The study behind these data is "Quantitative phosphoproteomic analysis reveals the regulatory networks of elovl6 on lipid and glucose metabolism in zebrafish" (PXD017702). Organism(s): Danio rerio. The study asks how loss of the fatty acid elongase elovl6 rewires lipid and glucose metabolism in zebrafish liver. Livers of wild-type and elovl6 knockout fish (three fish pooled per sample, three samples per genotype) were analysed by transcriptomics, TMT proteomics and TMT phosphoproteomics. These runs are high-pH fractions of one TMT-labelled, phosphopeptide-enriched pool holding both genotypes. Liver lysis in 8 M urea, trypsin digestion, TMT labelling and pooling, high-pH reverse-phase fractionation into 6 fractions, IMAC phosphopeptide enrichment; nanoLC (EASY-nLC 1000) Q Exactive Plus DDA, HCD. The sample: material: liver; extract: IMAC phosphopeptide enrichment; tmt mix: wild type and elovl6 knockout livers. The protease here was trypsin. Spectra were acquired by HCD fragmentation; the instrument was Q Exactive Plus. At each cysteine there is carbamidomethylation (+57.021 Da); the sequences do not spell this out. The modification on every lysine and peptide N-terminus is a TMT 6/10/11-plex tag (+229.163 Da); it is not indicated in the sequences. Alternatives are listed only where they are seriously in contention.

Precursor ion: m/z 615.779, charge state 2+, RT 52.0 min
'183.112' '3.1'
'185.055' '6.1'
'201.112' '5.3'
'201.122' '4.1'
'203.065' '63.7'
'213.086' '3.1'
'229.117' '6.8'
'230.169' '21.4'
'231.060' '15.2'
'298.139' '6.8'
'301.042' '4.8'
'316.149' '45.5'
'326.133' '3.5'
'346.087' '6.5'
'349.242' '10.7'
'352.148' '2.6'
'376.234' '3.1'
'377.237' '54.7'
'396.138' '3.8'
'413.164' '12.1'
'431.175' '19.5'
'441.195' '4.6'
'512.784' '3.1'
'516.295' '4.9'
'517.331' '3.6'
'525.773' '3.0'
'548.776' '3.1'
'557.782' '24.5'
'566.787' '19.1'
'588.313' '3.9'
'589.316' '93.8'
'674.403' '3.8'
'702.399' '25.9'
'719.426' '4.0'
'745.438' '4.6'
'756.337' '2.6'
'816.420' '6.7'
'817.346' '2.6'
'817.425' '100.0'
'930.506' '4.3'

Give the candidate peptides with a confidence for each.
FPDLDLS(+79.97)D
Conf.: 0.99
Next best: none

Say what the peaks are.
817.425 b5
589.316 b3
203.065 y2-H3PO4
377.237 b1
316.149 y3-H3PO4
702.399 b4
230.169 cleaved tag
431.175 y4-H3PO4
566.787 prec-H3PO4^2
349.242 a1
229.117 int. DL
301.042 y2
441.195 int. PDLD
930.506 b6
201.122 int. DL-CO
674.403 a4
213.086 int. PD
756.337 y7-H3PO4

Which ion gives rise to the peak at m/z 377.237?
For m/z 377.237, the assignment is b1: the first residue (F), charge 1+.

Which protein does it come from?
RNA helicase (dhx58, F1QUY3), residues 672 to 679.

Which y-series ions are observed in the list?
y2.